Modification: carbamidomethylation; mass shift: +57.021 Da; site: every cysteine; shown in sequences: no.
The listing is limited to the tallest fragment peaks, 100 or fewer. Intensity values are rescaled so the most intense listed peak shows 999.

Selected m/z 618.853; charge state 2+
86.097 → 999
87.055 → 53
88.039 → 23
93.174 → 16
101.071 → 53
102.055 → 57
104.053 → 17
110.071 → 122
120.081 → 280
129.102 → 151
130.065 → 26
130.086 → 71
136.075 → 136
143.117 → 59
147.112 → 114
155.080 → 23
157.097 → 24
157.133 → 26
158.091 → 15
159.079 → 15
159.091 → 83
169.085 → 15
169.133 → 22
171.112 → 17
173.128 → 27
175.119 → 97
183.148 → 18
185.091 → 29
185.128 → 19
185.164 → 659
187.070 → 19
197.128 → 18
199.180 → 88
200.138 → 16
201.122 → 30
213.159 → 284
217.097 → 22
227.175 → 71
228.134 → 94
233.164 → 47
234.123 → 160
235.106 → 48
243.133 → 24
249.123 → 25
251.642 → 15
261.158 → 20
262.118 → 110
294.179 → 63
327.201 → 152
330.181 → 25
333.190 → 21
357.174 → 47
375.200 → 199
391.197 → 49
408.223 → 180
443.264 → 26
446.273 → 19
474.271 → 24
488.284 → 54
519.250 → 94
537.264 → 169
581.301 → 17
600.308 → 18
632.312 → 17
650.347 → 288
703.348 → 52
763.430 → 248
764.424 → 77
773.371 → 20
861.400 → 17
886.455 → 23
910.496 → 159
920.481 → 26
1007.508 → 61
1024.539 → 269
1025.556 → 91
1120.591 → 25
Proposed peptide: VLNFLIENFK (0.99)
Modifications: none
Elemental formula: C60H93N13O15
Explained intensity: 78%
Bonds covered: 8 of 9
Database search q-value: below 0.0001
Neutral mass: 1235.691 Da
Assignments: 147.11 [y1 +K] | 294.18 [y2 +F] | 408.22 [y3 +N] | 537.26 [y4 +E] | 650.35 [y5 +I] | 763.43 [y6 +L] | 910.50 [y7 +F] | 1024.54 [y8 +N] | 213.16 [b2 +VL] | 327.20 [b3 +N] | 474.27 [b4 +F] | 129.10 [y1-H2O] | 130.09 [y1-NH3] | 391.20 [y3-NH3] | 519.25 [y4-H2O] | 1007.51 [y8-NH3] | 1120.59 [y9-NH3] | 185.16 [a2] | 446.27 [a4] | 199.18 [internal LI-CO] | 200.14 [internal LN-CO] | 227.18 [internal LI] | 228.13 [internal LN] | 233.16 [internal FL-CO] | 234.12 [internal NF-CO] | 243.13 [internal IE] | 261.16 [internal FL] | 262.12 [internal NF] | 357.17 [internal IEN] | 375.20 [internal LNF] | 488.28 [internal LNFL] | 86.10 [L/I immonium] | 87.06 [N immonium] | 102.06 [E immonium] | 120.08 [F immonium]

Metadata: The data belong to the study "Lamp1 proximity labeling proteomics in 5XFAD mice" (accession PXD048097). Biological source: Mus musculus. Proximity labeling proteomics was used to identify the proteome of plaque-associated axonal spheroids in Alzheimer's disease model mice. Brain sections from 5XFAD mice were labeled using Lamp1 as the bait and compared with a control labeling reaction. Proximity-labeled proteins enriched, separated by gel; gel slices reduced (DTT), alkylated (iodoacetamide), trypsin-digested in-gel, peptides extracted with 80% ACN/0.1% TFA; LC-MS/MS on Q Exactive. Recorded for this sample: treatment: proximity labeling with Lamp1 bait. Digested with trypsin. Run on Q Exactive, fragmented with HCD.